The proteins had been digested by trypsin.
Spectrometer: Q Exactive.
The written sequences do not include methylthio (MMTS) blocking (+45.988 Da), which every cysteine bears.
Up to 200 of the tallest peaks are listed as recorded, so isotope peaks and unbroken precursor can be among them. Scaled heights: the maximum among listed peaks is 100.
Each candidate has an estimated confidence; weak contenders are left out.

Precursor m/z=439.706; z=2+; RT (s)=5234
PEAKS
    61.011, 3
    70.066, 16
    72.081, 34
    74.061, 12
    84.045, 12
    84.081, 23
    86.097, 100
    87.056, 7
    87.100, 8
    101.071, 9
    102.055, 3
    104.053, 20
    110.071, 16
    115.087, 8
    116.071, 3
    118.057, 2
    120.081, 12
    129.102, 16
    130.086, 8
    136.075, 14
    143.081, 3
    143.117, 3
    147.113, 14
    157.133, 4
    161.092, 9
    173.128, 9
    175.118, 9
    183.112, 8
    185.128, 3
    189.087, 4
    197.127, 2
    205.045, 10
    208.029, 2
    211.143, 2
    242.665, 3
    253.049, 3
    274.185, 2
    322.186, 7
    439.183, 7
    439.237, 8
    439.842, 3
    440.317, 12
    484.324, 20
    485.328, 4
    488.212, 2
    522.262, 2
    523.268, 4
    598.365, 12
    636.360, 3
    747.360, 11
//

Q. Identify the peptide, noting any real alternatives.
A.
* MCNPLVR (prob. 98%)

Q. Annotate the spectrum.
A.
- 175.118: y(1)
- 274.185: y(2)
- 484.324: y(4)
- 242.665: y(4)^2
- 598.365: y(5)
- 747.360: y(6)
- 253.049: a(2)
- 211.143: int. PL
- 70.066: P immonium
- 72.081: V immonium
- 86.097: L/I immonium
- 87.056: N immonium
- 104.053: M immonium
- 87.100: L/I immonium M+1
- 485.328: y(4) M+1